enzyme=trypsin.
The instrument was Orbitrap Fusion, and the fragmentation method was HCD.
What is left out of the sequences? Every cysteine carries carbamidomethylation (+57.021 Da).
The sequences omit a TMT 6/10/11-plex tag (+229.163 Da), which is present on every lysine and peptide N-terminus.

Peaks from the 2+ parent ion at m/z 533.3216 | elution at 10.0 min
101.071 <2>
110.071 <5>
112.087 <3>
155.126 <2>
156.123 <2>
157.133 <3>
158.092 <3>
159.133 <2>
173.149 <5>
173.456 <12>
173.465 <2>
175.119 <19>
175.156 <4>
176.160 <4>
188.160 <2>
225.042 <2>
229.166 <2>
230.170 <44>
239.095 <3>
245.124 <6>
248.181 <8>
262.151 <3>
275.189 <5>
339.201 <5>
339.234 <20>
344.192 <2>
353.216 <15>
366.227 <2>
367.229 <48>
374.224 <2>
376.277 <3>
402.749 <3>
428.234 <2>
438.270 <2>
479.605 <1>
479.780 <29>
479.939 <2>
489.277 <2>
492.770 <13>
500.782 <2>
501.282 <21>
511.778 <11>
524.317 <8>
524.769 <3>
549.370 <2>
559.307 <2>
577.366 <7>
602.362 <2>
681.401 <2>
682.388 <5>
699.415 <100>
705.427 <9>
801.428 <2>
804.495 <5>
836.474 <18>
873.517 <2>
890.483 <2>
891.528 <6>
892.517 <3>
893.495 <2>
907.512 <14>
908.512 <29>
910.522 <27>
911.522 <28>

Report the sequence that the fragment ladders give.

The precursor ion (m/z 533.3216, charge 2+) has a neutral mass of 1064.629 Da.

For the y series, read from the C-terminus and start from water plus a proton (19.018):
y1 175.119: +156.101 = R
y2 262.151: +87.032 = S
y4 489.277: +227.126 = tentatively A + R, or L/I + N, or Q + V, order unknown
y5 602.362: +113.085 = L/I
y6 699.415: +97.053 = P
Beyond the last y ion, up to the whole peptide (MH+): 366.22 = H with the terminal +229.16

b series, reading in from the N-terminus, initial value a proton (1.007):
b1 367.229: +366.222 = H with the terminal +229.16
b3 577.366: +210.137 = tentatively L/I + P, order unknown
b4 705.427: +128.061 = Q
b5 804.495: +99.068 = V
b6 891.528: +87.033 = S
Last b ion to whole peptide (MH+, less water): 156.10 = R

For the matched peptide, HPIQVSR, the calculated mass is 1064.629 Da. The masses do not tell L from I, so that choice is not read from the ladders.

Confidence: confident, 99%
Fragment ions: imm Q 101.071 | imm H 110.071 | imm R-NH3 112.087 | y1-NH3+ 158.092 | y1+ 175.119 | cleaved tag 230.170 | y2-NH3+ 245.124 | y2+ 262.151 | int. PIQ 339.201 | a1+ 339.234 | y3-NH3+ 344.192 | b4++ 353.216 | b1+ 367.229 | b5++ 402.749 | int. PIQV 438.270 | y4+ 489.277 | prec-H2O++ 524.317 | a3+ 549.370 | b3+ 577.366 | y5+ 602.362 | y6-H2O+ 681.401 | y6-NH3+ 682.388 | y6+ 699.415 | b4+ 705.427 | b5+ 804.495 | b6-H2O+ 873.517 | b6+ 891.528